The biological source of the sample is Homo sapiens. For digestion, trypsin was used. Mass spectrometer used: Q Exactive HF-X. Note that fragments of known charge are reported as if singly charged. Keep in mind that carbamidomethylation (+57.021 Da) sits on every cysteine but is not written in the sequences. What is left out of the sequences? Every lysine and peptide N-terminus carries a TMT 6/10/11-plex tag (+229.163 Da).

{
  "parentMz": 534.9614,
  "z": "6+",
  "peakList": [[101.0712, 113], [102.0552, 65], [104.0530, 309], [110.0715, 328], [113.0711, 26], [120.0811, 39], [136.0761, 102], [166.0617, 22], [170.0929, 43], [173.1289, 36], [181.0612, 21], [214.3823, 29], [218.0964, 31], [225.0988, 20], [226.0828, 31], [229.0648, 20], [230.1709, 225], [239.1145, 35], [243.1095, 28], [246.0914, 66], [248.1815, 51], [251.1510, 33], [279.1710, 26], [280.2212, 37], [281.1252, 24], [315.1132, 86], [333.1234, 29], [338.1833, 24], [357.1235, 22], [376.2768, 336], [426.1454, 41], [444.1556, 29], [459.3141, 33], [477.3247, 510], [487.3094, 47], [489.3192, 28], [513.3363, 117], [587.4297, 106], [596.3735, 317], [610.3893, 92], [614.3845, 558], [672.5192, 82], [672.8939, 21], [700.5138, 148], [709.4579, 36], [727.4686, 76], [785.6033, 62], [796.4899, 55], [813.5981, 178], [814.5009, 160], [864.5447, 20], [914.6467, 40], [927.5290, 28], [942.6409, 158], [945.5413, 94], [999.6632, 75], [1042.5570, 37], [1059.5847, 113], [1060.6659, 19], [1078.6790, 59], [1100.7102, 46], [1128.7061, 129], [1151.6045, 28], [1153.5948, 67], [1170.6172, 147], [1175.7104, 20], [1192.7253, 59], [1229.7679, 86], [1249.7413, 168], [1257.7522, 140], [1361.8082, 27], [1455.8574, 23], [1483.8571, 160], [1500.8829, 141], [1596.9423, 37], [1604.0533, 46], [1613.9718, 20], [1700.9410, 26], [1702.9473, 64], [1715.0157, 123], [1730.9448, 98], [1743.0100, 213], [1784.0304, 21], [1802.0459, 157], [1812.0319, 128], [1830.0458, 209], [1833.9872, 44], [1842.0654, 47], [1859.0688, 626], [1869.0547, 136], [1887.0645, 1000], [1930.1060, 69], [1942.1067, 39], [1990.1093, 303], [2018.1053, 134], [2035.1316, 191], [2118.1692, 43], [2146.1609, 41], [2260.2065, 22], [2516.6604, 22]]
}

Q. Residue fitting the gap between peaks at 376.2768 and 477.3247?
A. The gap is 101.0479, which matches threonine (T), residue mass 101.0477.

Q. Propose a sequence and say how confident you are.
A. KLLEGEESRLESGMQNMSIHTK 99%

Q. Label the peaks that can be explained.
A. imm(Q) = 101.07; imm(E) = 102.06; imm(M) = 104.05; imm(H) = 110.07; internal NM-CO = 218.10; intact tag = 230.17; internal HT = 239.11; internal QN = 243.11; internal NM = 246.09; internal IH = 251.15; internal NMS-H2O = 315.11; internal NMS = 333.12; internal SIH = 338.18; y(1) = 376.28; y(2)-H2O = 459.31; y(2) = 477.32; b(1) = 587.43; y(3)-H2O = 596.37; y(3) = 614.38; a(2) = 672.52; b(8)++ = 672.89; b(2) = 700.51; y(4)-H2O = 709.46; y(4) = 727.47; a(3) = 785.60; y(5)-H2O = 796.49; b(3) = 813.60; y(5) = 814.50; a(4) = 914.65; y(6)-H2O = 927.53; b(4) = 942.64; y(6) = 945.54; b(5) = 999.66; y(7)-NH3 = 1042.56; y(7) = 1059.58; a(6) = 1100.71; b(6) = 1128.71; y(8)-NH3 = 1170.62; b(7) = 1257.75; b(9)-NH3 = 1483.86; b(9) = 1500.88; b(10)-NH3 = 1596.94; b(10) = 1613.97; a(11) = 1715.02; b(11) = 1743.01; a(12) = 1802.05; b(12)-H2O = 1812.03; b(12) = 1830.05; a(13) = 1859.07; b(13)-H2O = 1869.05; b(13) = 1887.06; a(14) = 1990.11; b(14) = 2018.11; a(15) = 2118.17; b(15) = 2146.16; b(16) = 2260.21

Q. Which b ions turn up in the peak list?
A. b1, b2, b3, b4, b5, b6, b7, b8, b9, b10, b11, b12, b13, b14, b15 and b16.

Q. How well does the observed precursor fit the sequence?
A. The computed m/z is 534.9615; the error is therefore -0.1 ppm.

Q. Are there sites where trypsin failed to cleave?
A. 2; cleavage was missed after K1 and R9.